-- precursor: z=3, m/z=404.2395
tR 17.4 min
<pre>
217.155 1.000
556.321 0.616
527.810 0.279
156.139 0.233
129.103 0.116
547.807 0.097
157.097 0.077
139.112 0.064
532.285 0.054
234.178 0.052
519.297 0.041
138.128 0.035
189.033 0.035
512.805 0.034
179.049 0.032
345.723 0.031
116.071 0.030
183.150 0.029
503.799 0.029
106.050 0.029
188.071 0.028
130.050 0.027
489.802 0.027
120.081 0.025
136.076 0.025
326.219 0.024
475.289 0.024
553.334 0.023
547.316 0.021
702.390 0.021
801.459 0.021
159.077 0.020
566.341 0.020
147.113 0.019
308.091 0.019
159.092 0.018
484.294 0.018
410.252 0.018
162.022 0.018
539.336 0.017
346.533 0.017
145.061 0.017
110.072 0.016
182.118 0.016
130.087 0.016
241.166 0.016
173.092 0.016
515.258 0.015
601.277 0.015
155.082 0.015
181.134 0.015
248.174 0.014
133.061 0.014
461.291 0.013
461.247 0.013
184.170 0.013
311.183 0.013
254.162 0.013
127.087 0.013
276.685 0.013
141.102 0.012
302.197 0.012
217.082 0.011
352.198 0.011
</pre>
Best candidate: VGPRVGLARAQS - 99%
Modified residues: none
Theoretical neutral mass: 1209.6942 Da
Mass error: +2.0 ppm
Intensity explained: 40%
Bond coverage: 8 of 11
Protein match: Napsin-A (Napsa, O09043)
Protein's organism: Mus musculus
Precursor neutral mass: 1209.697 Da
Order taken from the database: P3-R4, R9-Q11
Peak labels: 106.050 = y(1), 129.103 = a(2), 157.097 = b(2), 217.082 = y(2)-NH3, 311.183 = int(GPR), 410.252 = b(4), 461.247 = y(4), 515.258 = y(5)-NH3, 519.297 = y(10)-NH3++, 527.810 = y(10)++, 532.285 = y(5), 547.316 = y(11)-H2O++, 547.807 = y(11)-NH3++, 553.334 = b(11)++, 556.321 = y(11)++, 566.341 = b(6), 702.390 = y(7), 801.459 = y(8)

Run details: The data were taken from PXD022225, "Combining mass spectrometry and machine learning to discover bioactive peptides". Sample from Mus musculus. Protease: none. Precursor fragmentation: HCD.